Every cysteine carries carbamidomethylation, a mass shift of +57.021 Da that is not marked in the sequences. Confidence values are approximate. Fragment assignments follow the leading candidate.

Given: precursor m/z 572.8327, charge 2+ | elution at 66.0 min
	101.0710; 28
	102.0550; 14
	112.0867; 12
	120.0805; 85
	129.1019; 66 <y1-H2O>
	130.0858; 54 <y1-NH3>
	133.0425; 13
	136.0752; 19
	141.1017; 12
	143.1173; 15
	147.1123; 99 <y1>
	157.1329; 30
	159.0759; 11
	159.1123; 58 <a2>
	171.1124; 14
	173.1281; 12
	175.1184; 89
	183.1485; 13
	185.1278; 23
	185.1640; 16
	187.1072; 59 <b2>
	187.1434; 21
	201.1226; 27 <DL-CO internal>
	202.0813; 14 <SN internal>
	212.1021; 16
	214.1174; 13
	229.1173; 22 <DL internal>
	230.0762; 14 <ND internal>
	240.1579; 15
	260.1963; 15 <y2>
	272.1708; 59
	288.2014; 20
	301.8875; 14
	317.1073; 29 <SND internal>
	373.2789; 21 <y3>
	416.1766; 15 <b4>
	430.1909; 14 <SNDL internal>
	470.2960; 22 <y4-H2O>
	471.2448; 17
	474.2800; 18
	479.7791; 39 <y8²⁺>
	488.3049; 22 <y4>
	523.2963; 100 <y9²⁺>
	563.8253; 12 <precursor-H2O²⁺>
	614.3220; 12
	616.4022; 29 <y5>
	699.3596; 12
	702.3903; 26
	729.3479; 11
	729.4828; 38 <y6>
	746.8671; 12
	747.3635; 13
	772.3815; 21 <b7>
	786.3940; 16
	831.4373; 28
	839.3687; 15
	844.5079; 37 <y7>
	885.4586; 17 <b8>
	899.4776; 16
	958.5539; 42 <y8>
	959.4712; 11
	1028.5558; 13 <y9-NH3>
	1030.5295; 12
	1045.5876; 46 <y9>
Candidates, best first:
  VSNDLKDLLK - 0.99
PTMs: none; Molecular formula: C50H89N13O17; Theoretical neutral mass: 1143.6499 Da; Cleavages seen: 9 of 9; Protein: Vitellogenin-like protein (M1SN46); Residues: 55-64; Measured neutral mass: 1143.651 Da; Residues whose order the peaks leave open: none

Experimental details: Species of origin: Stylophora pistillata. Recorded for this sample: material: skeleton (cleaned skeletal powder); treatment: BS3 cross-linking; extract: EDTA-insoluble skeletal organic matrix. Protease: trypsin. For these measurements the instrument was Q Exactive HF.